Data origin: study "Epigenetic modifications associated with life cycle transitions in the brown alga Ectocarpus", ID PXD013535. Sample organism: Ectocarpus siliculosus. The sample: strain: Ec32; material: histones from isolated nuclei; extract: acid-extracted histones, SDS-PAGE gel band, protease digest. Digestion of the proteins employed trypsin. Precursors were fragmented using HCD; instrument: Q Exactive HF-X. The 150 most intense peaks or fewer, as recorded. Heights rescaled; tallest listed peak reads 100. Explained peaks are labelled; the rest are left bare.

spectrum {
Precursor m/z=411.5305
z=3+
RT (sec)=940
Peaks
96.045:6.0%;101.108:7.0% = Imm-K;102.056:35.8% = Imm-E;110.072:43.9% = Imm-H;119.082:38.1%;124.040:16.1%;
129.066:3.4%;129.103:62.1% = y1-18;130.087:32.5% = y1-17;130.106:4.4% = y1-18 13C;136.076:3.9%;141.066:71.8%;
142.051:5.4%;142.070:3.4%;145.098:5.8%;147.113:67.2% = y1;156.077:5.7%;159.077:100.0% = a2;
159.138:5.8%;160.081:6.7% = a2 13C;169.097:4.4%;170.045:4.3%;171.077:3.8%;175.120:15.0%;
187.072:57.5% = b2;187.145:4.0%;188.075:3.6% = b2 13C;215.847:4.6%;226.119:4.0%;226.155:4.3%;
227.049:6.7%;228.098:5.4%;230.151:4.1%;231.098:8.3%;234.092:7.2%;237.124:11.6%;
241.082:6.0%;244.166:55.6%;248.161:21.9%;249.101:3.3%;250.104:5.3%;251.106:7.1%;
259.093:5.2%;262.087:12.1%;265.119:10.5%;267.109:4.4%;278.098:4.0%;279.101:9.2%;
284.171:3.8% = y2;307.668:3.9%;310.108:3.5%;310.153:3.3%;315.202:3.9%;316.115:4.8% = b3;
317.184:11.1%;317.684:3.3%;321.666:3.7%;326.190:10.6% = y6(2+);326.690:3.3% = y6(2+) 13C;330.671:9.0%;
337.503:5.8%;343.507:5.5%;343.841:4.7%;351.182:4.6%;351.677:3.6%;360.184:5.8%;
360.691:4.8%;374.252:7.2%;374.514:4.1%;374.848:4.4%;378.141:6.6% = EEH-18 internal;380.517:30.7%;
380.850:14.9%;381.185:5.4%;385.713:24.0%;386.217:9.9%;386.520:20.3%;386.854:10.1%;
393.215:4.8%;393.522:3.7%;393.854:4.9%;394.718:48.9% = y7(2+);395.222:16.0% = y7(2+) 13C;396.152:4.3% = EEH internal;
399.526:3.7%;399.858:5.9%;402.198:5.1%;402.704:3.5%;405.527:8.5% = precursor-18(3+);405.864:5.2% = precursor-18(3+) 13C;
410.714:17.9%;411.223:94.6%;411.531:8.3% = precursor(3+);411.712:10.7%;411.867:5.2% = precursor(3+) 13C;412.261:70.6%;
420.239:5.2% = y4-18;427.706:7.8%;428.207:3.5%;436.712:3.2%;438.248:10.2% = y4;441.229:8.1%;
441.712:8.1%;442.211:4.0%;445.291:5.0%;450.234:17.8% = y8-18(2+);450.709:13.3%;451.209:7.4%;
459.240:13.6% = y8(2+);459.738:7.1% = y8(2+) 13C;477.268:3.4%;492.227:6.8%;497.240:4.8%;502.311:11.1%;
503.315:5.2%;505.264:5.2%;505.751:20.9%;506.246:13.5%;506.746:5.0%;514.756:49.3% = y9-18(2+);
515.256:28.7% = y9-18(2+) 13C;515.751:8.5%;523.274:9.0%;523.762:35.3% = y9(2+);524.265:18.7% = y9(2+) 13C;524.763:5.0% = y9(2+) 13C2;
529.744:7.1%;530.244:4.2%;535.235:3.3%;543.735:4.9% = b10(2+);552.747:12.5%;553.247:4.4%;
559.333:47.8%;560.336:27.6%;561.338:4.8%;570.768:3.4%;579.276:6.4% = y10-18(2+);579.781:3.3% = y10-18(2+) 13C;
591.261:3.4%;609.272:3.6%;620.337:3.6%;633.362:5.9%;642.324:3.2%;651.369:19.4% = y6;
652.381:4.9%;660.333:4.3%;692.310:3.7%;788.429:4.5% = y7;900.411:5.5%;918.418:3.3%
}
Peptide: GEEEHGRPGHK
Confidence: high
Mods: none | Error: +0.2 ppm | Share of listed intensity explained: 40% | Backbone bonds with an ion: 7 of 10 | Precursor neutral mass: 1231.570 Da